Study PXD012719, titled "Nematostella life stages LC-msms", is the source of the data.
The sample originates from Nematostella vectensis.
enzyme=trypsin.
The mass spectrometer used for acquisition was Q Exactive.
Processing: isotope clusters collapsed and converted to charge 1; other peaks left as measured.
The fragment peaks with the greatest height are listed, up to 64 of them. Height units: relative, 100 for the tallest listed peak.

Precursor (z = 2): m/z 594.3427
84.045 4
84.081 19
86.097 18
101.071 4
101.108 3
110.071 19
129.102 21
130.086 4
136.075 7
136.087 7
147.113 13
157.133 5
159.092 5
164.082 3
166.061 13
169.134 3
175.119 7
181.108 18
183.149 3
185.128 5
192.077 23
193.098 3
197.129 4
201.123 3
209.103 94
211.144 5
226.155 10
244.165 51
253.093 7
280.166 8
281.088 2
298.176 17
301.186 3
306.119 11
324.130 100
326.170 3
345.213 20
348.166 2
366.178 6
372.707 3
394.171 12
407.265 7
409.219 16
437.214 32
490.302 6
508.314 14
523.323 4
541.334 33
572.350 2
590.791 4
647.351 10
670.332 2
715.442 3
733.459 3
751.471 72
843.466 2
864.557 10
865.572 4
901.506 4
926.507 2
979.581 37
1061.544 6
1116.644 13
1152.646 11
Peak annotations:
84.081,immonium K-NH3
86.097,immonium L/I
101.108,immonium K
110.071,immonium H
129.102,y_1-H2O
130.086,y_1-NH3
147.113,y_1
169.134,internal-PV-CO
181.108,a_2
183.149,internal-IP-CO
197.129,internal-PV
201.123,internal-VT
209.103,b_2
211.144,internal-IP
226.155,y_2-H2O
244.165,y_2
253.093,internal-HD
280.166,internal-PVT-H2O
298.176,internal-PVT
306.119,b_3-H2O
324.130,b_3
326.170,internal-DIP
345.213,y_3
366.178,internal-HDI
372.707,b_7^2
407.265,internal-PLPV
409.219,a_4
437.214,b_4
508.314,internal-PLPVT
523.323,y_5-H2O
541.334,y_5
647.351,b_6
733.459,y_7-H2O
751.471,y_7
843.466,b_8
864.557,y_8
926.507,b_9-H2O
979.581,y_9
1116.644,y_10
Shortlist:
1) AHDIPLPVTPK - 99%
Modified residues: none; Theoretical neutral mass: 1186.6710 Da; Precursor mass error: -0.1 ppm; Intensity explained: 83%; Cleavages seen: 9 of 10; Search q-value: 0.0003; Source protein: Argininosuccinate synthase (NEMVEDRAFT_v1g173898, A7SSL8); Protein positions: 169-179; Measured neutral mass: 1186.671 Da